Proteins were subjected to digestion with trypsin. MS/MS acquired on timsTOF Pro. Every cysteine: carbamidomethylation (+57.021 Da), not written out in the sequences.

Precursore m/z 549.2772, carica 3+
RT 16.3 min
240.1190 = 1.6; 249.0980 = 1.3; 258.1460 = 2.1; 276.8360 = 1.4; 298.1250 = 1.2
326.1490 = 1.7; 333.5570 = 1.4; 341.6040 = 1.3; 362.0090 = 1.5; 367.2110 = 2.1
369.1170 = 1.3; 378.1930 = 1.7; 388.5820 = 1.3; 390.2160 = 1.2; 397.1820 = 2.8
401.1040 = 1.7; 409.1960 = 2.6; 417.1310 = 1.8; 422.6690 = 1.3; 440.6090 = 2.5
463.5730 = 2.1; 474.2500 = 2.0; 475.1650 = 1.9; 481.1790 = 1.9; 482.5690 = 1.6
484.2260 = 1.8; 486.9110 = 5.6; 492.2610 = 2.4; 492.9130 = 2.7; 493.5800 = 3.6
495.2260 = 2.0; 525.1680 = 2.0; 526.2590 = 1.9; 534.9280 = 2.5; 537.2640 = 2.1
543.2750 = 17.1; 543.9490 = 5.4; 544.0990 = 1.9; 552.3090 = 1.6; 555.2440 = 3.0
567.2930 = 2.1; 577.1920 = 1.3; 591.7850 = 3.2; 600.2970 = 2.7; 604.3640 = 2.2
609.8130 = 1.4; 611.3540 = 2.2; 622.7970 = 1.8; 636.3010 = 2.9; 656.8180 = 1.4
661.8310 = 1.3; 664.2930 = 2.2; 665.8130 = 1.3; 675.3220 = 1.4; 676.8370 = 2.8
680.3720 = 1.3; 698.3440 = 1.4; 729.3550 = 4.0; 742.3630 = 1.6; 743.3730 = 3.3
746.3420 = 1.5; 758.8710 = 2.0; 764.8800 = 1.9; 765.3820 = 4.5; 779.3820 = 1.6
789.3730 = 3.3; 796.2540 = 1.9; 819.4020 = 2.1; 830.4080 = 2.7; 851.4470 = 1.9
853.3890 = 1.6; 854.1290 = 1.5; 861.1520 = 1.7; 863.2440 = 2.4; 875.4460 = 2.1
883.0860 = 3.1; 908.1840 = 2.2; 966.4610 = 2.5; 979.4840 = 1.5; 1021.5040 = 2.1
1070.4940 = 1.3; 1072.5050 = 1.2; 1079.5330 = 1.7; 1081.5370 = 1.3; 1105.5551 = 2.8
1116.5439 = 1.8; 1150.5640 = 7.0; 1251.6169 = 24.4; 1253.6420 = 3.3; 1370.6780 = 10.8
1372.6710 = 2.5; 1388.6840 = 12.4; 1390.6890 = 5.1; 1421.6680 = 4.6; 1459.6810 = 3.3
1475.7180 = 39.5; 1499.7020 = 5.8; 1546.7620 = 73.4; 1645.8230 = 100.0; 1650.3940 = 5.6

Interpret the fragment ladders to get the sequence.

Taking the precursor at m/z 549.2772 with its charge of 3+, we get a neutral mass of 1644.810 Da.

Here is the y series, read from the C-terminus and starting from water plus a proton (19.018):
y 966.4610: +947.4432 = an open gap
y 1079.5330: +113.0720 = L/I
y 1150.5640: +71.0310 = A
y 1251.6169: +101.0529 = T
y 1388.6840: +137.0671 = H
y 1475.7180: +87.0340 = S
y 1546.7620: +71.0440 = A
Step from the last y ion to MH+: 99.06 = V

b series | from N-terminus | start H+ (1.007):
b 258.1460: +257.1387 = a mass that would fit E + K, or R + T
b 567.2930: +309.1470 = an open gap
b 680.3720: +113.0790 = L/I
b 1370.6780: +690.3060 = an open gap
b 1499.7020: +129.0240 = E
Spacing between the final b ion and MH+ minus water: 128.10 = K

Result: VASHTAL[690.3060]EK, incomplete where a mass is shown. Each L may be isoleucine.

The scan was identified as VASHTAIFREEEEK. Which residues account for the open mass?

- FREEE: calculated 690.297, observed 690.3060
Peptide mass: 1644.811 Da (calculated).

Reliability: 99%
Labelled peaks: 258.1460 -> b(3); 326.1490 -> int. SHT; 397.1820 -> int. ASHT; 543.2750 -> parent-18^3+; 567.2930 -> b(6); 676.8370 -> b(12)-18^2+; 680.3720 -> b(7); 729.3550 -> y(12)-18^2+; 764.8800 -> y(13)-18^2+; 966.4610 -> y(7); 1079.5330 -> y(8); 1150.5640 -> y(9); 1251.6169 -> y(10); 1370.6780 -> b(12); 1388.6840 -> y(11); 1475.7180 -> y(12); 1499.7020 -> b(13); 1546.7620 -> y(13); 1645.8230 -> parent